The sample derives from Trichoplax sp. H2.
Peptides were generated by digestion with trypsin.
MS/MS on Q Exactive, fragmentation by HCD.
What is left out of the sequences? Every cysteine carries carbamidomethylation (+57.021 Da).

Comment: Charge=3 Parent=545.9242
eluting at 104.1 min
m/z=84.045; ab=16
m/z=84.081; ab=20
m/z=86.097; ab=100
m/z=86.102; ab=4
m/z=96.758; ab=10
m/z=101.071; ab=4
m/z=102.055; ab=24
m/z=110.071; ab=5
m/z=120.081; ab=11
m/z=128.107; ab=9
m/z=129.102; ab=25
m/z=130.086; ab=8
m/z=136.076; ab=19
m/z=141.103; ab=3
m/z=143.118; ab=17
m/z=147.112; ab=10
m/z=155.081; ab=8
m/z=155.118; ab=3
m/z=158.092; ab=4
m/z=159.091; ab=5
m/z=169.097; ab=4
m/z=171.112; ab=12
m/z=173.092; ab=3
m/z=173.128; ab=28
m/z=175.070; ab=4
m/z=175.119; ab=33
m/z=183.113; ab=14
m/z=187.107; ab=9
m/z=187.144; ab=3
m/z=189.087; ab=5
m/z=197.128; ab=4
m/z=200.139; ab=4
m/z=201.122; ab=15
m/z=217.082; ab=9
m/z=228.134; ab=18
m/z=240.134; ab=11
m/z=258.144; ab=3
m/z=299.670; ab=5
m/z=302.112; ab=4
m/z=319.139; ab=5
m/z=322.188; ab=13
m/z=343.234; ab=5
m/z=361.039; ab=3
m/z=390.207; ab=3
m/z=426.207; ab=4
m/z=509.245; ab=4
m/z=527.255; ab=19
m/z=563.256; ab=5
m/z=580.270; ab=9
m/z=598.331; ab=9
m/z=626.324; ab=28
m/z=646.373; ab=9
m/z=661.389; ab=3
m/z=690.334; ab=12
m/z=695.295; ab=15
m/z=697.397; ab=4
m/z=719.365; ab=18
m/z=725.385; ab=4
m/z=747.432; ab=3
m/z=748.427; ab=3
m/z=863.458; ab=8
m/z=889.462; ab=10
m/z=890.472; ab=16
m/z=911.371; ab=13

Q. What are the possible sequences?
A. GRPDTVVSEDEEFR
Estimated confidence: 99%

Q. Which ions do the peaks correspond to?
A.
- 84.045: imm. E-H2O
- 102.055: imm. E
- 120.081: imm. F
- 158.092: y1-NH3
- 175.119: y1
- 322.188: y2
- 426.207: b4
- 509.245: b5-H2O
- 527.255: b5
- 580.270: y4
- 598.331: a6
- 626.324: b6
- 695.295: y5
- 697.397: a7
- 725.385: b7
- 911.371: y7